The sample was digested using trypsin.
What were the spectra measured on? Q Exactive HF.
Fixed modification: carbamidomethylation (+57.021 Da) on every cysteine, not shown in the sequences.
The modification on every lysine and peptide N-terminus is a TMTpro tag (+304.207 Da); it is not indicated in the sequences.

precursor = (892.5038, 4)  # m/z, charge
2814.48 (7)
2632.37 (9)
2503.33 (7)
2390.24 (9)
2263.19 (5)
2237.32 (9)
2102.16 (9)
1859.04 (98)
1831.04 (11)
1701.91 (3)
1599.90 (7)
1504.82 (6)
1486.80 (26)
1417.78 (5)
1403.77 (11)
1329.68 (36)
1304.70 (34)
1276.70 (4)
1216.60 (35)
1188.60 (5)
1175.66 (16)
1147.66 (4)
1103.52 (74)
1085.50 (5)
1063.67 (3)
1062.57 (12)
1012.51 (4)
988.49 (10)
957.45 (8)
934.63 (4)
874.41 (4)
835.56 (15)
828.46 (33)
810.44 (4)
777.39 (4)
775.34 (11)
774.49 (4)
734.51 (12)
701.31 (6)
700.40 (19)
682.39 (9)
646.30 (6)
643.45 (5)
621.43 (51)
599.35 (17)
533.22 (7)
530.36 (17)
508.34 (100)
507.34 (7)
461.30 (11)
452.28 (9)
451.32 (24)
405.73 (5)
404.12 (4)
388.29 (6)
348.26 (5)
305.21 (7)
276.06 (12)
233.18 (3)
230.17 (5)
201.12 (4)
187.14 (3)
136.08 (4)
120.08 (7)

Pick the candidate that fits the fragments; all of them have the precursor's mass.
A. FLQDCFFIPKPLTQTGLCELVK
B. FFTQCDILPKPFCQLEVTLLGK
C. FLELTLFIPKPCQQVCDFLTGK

Candidate B, FFTQCDILPKPFCQLEVTLLGK.

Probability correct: 99%
Peak identities: 508.34: y2, 1859.04: b10, 1103.52: b6, 621.43: y3, 1329.68: b8, 1216.60: b7, 828.46: b4, 451.32: y1, 700.40: b3, 599.35: b2, 530.36: internal PK, 835.56: y5, 734.51: y4, 276.06: internal CD, 1062.57: internal PKPFCQ, 775.34: internal PFCQLE, 1831.04: a10, 988.49: b5, 452.28: b1, 682.39: b3-H2O, 305.21: tag ion, 120.08: immonium F, 533.22: internal PFCQ, 646.30: internal PFCQL, 1085.50: b6-H2O, 1188.60: a7, 643.45: internal LPK, 2263.19: b13, 201.12: internal VT, 934.63: y6, 404.12: internal QCD, 810.44: b4-H2O, 774.49: internal PKPF, 1063.67: y7